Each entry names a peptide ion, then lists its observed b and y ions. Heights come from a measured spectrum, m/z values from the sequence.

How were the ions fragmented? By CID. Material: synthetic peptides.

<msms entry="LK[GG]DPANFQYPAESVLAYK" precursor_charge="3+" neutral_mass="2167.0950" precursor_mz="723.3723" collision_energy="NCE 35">
<mz_values>284.658 297.186 310.176 340.703 356.229 377.198 381.213 405.224 440.742 450.732 471.256 489.269 494.297 514.762 568.309 570.800 593.366 596.293 634.830 639.346 644.820 680.398 708.364 744.859 753.389 765.385 788.376 800.904 809.440 849.430 880.477 894.452 900.457 906.944 929.970 977.530 1011.502 1028.013 1028.516 1140.594 1191.579 1268.652</mz_values>
<intensity_values>0.01 0.01 0.05 0.02 0.09 0.02 0.10 0.03 0.02 0.14 0.21 0.78 0.08 0.23 0.07 0.43 0.13 1.00 0.12 0.11 0.08 0.17 0.26 0.03 0.17 0.10 0.08 0.06 0.06 0.07 0.11 0.12 0.10 0.25 0.15 1.00 0.15 0.23 0.24 0.23 0.23 0.05</intensity_values>
<label>"b4++" "y5++" "y2" "y6++" "b2" "b6++" "y3" "y7++" "y8++" "b7++" "b3" "y9++" "y4" "b8++" "b4" "y10++" "y5" "b9++" "y11++" "b5" "b10++" "y6" "y12++" "b12++" "b6" "y13++" "b13++" "y14++" "y7" "y15++" "y8" "b15++" "b7" "y16++" "b16++" "y9" "b17++" "y17++" "b8" "y10" "b9" "y11"</label>
</msms>

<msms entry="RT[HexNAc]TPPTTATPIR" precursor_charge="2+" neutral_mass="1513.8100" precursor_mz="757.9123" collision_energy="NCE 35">
<mz_values>329.698 380.222 385.256 428.748 477.274 479.746 486.303 515.264 527.798 557.341 562.283 565.788 614.314 658.388 659.336 670.856 679.862 856.489 857.436 953.541 958.484 1029.521 1054.589 1130.569 1227.622 1340.706 1358.716</mz_values>
<intensity_values>0.02 0.01 0.28 0.05 0.61 0.03 0.16 0.02 0.05 0.12 0.17 0.03 0.03 0.24 0.06 0.03 0.04 0.15 0.11 1.00 0.09 0.19 0.24 0.84 0.03 0.99 0.73</intensity_values>
<label>"y6++" "y7++" "y3" "y8++" "y9++" "b7++" "y4" "b8++" "y10++" "y5" "b3" "b9++" "b10++" "y6" "b4" "b11++" "y11++" "y8" "b6" "y9" "b7" "b8" "y10" "b9" "b10" "b11" "y11"</label>
</msms>

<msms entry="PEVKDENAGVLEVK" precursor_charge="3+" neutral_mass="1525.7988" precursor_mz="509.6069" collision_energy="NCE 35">
<mz_values>147.113 227.103 244.658 246.181 285.150 294.192 322.703 326.171 349.671 358.221 375.224 406.693 415.243 442.211 454.266 470.722 479.764 488.308 520.256 569.293 576.798 587.376 601.325 641.320 644.398 650.859 690.854 698.336 715.435 812.378 829.478 883.416 940.437 958.520 1039.505 1073.547</mz_values>
<intensity_values>0.03 0.22 0.03 0.60 0.03 0.02 0.01 0.20 0.04 0.03 0.09 0.06 0.04 0.23 0.05 0.15 0.02 0.52 0.14 0.11 0.13 0.18 0.14 0.68 1.00 0.65 0.06 0.13 0.64 0.06 0.07 0.04 0.06 0.02 0.07 0.04</intensity_values>
<label>"y1" "b2" "y4++" "y2" "b5++" "y5++" "y6++" "b3" "b6++" "y7++" "y3" "b7++" "y8++" "b8++" "b4" "b9++" "y9++" "y4" "b10++" "b5" "b11++" "y5" "y11++" "b12++" "y6" "y12++" "b13++" "b6" "y7" "b7" "y8" "b8" "b9" "y9" "b10" "y10"</label>
</msms>

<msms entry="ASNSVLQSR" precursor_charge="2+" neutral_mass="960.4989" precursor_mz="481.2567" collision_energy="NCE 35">
<mz_values>159.076 175.119 262.151 273.119 360.151 390.210 402.222 445.738 459.220 503.294 572.304 602.362 689.394 700.362 787.394 803.437</mz_values>
<intensity_values>0.03 0.05 0.18 0.03 0.11 0.24 0.21 0.09 0.23 1.00 0.04 0.36 0.23 0.05 0.03 0.11</intensity_values>
<label>"b2" "y1" "y2" "b3" "b4" "y3" "y7++" "y8++" "b5" "y4" "b6" "y5" "y6" "b7" "b8" "y7"</label>
</msms>

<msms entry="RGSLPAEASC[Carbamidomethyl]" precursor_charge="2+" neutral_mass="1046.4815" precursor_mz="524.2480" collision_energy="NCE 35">
<mz_values>179.048 266.081 301.162 337.118 356.193 391.711 414.246 435.227 466.160 511.299 537.197 582.336 634.250 711.378 747.334 782.416 869.448</mz_values>
<intensity_values>0.41 0.67 0.02 0.34 0.02 0.11 0.70 0.23 0.13 0.04 0.01 0.25 0.56 0.59 0.02 1.00 0.82</intensity_values>
<label>"y1" "y2" "b3" "y3" "b7++" "b8++" "b4" "b9++" "y4" "b5" "y5" "b6" "y6" "b7" "y7" "b8" "b9"</label>
</msms>

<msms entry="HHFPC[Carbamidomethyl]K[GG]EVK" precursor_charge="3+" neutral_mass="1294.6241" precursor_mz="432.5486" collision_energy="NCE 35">
<mz_values>138.066 147.113 211.600 246.181 260.127 275.125 309.184 340.142 375.224 389.200 422.194 437.726 461.211 511.260 519.246 525.732 575.267 579.790 617.362 679.277 777.392 874.445 921.415</mz_values>
<intensity_values>0.02 0.10 0.03 0.45 0.05 0.44 0.04 0.17 0.19 0.26 0.52 0.05 0.15 1.00 0.09 0.87 0.42 0.21 0.23 0.14 0.08 0.04 0.01</intensity_values>
<label>"b2++" "y1" "b3++" "y2" "b4++" "b2" "y4++" "b5++" "y3" "y5++" "b3" "y6++" "b6++" "y7++" "b4" "b7++" "b8++" "y8++" "y4" "b5" "y5" "y6" "b6"</label>
</msms>

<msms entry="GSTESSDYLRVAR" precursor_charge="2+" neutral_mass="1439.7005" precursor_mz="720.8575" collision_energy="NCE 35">
<mz_values>246.108 345.224 375.151 389.240 446.754 462.183 490.270 501.326 533.786 548.749 549.215 598.307 614.410 633.802 648.831 664.242 692.347 777.473 827.305 892.500 940.389 979.532 1066.564 1096.491 1195.559 1266.596</mz_values>
<intensity_values>0.05 0.12 0.02 1.00 0.06 0.04 0.07 0.05 0.64 0.05 0.04 0.17 0.07 0.03 0.10 0.19 0.15 0.52 0.03 0.06 0.01 0.02 0.03 0.10 0.07 0.29</intensity_values>
<label>"b3" "y3" "b4" "y6++" "y7++" "b5" "y8++" "y4" "y9++" "b10++" "b6" "y10++" "y5" "b12++" "y11++" "b7" "y12++" "y6" "b8" "y7" "b9" "y8" "y9" "b10" "b11" "b12"</label>
</msms>

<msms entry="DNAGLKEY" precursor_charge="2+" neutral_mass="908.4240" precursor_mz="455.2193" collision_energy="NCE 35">
<mz_values>182.081 230.077 300.161 301.114 311.124 340.684 358.136 364.682 397.706 439.219 471.220 552.303 599.315 609.324 680.361 728.357</mz_values>
<intensity_values>0.49 0.69 0.02 0.37 0.11 0.30 0.10 0.15 0.09 0.62 0.29 0.25 0.13 1.00 0.71 0.66</intensity_values>
<label>"y1" "b2" "b6++" "b3" "y2" "y6++" "b4" "b7++" "y7++" "y3" "b5" "y4" "b6" "y5" "y6" "b7"</label>
</msms>

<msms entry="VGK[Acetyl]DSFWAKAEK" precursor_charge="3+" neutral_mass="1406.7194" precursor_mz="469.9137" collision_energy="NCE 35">
<mz_values>147.113 157.097 327.203 347.193 366.706 431.708 440.240 442.230 483.756 529.262 541.269 546.325 626.322 631.314 654.833 676.330 732.404</mz_values>
<intensity_values>0.01 0.02 0.08 0.03 0.03 0.02 0.01 0.05 0.09 0.02 0.23 0.05 0.35 0.02 1.00 0.02 0.04</intensity_values>
<label>"y1" "b2" "b3" "y3" "y6++" "b7++" "y7++" "b4" "y8++" "b5" "y9++" "y5" "y10++" "b11++" "y11++" "b6" "y6"</label>
</msms>